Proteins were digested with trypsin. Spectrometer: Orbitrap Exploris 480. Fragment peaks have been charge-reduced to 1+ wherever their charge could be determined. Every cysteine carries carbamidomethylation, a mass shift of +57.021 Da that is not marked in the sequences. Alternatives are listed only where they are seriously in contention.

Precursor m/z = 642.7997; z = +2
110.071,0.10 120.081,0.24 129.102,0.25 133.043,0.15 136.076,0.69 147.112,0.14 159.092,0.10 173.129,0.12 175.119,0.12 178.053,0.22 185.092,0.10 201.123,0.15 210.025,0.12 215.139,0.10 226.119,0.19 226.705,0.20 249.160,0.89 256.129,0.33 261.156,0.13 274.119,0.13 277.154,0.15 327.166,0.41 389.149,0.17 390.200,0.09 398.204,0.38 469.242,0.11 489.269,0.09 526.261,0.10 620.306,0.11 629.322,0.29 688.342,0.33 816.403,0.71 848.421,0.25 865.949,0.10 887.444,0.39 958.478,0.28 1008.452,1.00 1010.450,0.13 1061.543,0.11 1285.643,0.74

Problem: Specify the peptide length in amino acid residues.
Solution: It contains 10 residues.

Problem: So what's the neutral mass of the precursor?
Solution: The m/z less the proton mass (1.00728), all multiplied by 2, is 1283.585 Da.

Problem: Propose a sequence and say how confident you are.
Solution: YICDLMVENK, 0.99

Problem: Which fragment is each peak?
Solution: y8 = 1008.452, a2 = 249.160, immonium Y = 136.076, y7 = 848.421, y1-18 = 129.102, internal ICD = 389.149, b2 = 277.154, immonium C(cam) = 133.043, y1 = 147.112, y2 = 261.156, y5 = 620.306, y4 = 489.269, y3 = 390.200

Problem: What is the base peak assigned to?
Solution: m/z 1008.452 is due to y8, that is, the last 8 residues (CDLMVENK), charge 1+.

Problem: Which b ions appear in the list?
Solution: b2.

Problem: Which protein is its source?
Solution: Phosphatidylinositol-3,5-bisphosphate 3-phosphatase MTMR14 (MTMR14, Q8NCE2), residues 210 to 219.